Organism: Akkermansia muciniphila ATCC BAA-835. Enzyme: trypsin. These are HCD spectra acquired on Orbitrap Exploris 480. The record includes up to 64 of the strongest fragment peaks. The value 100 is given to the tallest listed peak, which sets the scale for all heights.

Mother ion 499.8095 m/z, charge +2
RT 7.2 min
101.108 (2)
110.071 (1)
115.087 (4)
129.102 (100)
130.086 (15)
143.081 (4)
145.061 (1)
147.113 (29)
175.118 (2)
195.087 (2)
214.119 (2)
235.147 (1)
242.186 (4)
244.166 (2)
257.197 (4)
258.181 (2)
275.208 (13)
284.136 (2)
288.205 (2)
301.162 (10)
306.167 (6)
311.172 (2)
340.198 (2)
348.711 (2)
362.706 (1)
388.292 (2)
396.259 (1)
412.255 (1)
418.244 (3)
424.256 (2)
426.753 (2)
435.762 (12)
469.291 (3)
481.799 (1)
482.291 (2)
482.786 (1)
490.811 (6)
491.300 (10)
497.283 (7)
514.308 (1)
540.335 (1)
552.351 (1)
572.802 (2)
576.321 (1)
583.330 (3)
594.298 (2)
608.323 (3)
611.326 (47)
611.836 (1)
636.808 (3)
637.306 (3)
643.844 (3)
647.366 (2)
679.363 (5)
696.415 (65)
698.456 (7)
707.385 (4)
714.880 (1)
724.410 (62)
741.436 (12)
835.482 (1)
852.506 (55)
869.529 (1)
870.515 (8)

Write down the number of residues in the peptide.
Its length is 9 residues.

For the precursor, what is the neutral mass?
997.604 Da; that is (m/z − 1.00728) times 2.

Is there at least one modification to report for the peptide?
No reportable modification.

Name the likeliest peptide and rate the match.
SGRPVNIKK
Est. probability: 0.99

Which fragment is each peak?
147.113 [y1 +K], 275.208 [y2 +K], 388.292 [y3 +I], 698.456 [y6 +PVN], 145.061 [b2 +SG], 301.162 [b3 +R], 497.283 [b5 +PV], 611.326 [b6 +N], 306.167 [b6^2], 724.410 [b7 +I], 362.706 [b7^2], 852.506 [b8 +K], 426.753 [b8^2], 129.102 [y1-H2O], 130.086 [y1-NH3], 257.197 [y2-H2O], 258.181 [y2-NH3], 284.136 [b3-NH3], 594.298 [b6-NH3], 707.385 [b7-NH3], 835.482 [b8-NH3], 418.244 [b8-NH3^2], 469.291 [a5], 583.330 [a6], 696.415 [a7], 491.300 [precursor-NH3^2], 214.119 [int. VN], 242.186 [int. IK], 311.172 [int. PVN], 424.256 [int. PVNI], 552.351 [int. PVNIK], 101.108 [imm. K]